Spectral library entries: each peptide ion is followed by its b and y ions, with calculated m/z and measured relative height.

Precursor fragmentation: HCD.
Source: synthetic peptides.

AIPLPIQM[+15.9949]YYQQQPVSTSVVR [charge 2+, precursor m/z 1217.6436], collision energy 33
175.119 24 y1
185.128 8 b2
274.187 8 y2
282.181 28 b3
460.288 13 y4
561.336 8 y5
648.367 33 y6
696.367 5 y12^2
747.436 4 y7
844.489 100 y8
915.446 4 y15^2
972.547 33 y9
1020.515 25 y17^2
1077.057 4 y18^2
1100.606 32 y10
1125.583 5 y19^2
1228.664 34 y11
1391.728 37 y12
1554.791 31 y13
1701.827 6 y14
1829.885 5 y15

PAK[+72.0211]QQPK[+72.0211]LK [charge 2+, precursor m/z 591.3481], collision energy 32
147.113 34 y1
169.097 37 b2
260.197 22 y2
313.169 2 b5^2
361.695 1 b6^2
369.213 50 b3
407.245 1 y6^2
460.313 8 y3
461.753 5 b7^2
497.272 21 b4
507.303 22 y7^2
542.822 5 y8^2
557.366 100 y4
625.330 26 b5
685.424 18 y5
722.383 5 b6
813.483 32 y6
922.499 9 b7
1013.599 46 y7
1035.583 6 b8
1084.636 47 y8

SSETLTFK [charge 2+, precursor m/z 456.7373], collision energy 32
147.113 60 y1
175.071 58 b2
294.181 38 y2
304.114 6 b3
395.229 77 y3
405.162 4 b4
413.221 22 y7^2
508.313 39 y4
609.361 85 y5
738.403 100 y6
825.435 50 y7

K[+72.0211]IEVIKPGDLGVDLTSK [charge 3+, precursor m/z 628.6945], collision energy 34
147.113 10 y1
234.145 12 y2
314.207 20 b2
335.193 8 y3
443.250 19 b3
448.277 12 y4
526.803 1 b9^2
542.318 8 b4
551.293 14 y11^2
563.304 9 y5
615.340 21 y12^2
655.403 2 b5
662.372 4 y6
671.882 4 y13^2
718.903 1 b13^2
719.393 15 y7
721.417 4 y14^2
785.938 28 y15^2
832.477 13 y8
842.480 7 y16^2
947.504 4 y9
1004.526 11 y10
1052.599 1 b9
1101.579 100 y11
1229.674 9 y12
1342.758 2 y13
1441.826 1 y14

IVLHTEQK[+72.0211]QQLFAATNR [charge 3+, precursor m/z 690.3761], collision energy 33
175.119 63 y1
213.160 20 b2
390.210 13 y3
461.247 16 y4
511.287 28 b8^2
532.284 53 y5
575.317 23 b9^2
639.346 14 b10^2
679.352 100 y6
693.393 15 b6
792.436 34 y7
821.452 27 b7
920.495 24 y8
1021.568 19 b8
1149.626 18 b9
1277.685 15 b10

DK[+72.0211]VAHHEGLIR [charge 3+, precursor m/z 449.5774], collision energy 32
175.119 36 y1
201.147 1 y3^2
288.203 8 y2
294.179 1 y5^2
316.150 40 b2
362.709 39 y6^2
380.690 2 b6^2
401.287 2 y3
415.219 14 b3
431.238 88 y7^2
458.309 43 y4
466.757 56 y8^2
473.723 1 b8^2
516.291 100 y9^2
530.265 2 b9^2
587.351 33 y5
616.349 5 y10^2
623.315 9 b5
724.410 60 y6
861.469 6 y7
932.506 2 y8
946.438 1 b8
1059.522 1 b9

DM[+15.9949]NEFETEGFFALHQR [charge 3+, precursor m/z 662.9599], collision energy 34
175.119 82 y1
220.622 10 y3^2
263.070 49 b2
303.178 45 y2
377.113 16 b3
386.217 16 y6^2
440.236 65 y3
488.262 17 y8^2
506.155 15 b4
553.320 53 y4
624.358 76 y5
667.828 22 y11^2
741.362 28 y12^2
771.426 70 y6
918.494 23 y7
975.516 100 y8
1104.558 41 y9
1205.606 51 y10

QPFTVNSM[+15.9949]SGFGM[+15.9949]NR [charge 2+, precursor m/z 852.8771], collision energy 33
175.119 60 y1
226.119 20 b2
289.162 29 y2
373.187 20 b3
493.219 51 y4
697.309 56 y6
784.341 62 y7
1018.408 43 y9
1132.451 100 y10
1231.519 23 y11
1332.567 21 y12
1479.635 23 y13

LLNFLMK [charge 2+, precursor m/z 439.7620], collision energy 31
147.113 97 y1
227.175 85 b2
278.153 87 y2
341.218 16 b3
383.220 8 y6^2
391.237 48 y3
488.287 18 b4
538.306 10 y4
652.349 100 y5
765.433 38 y6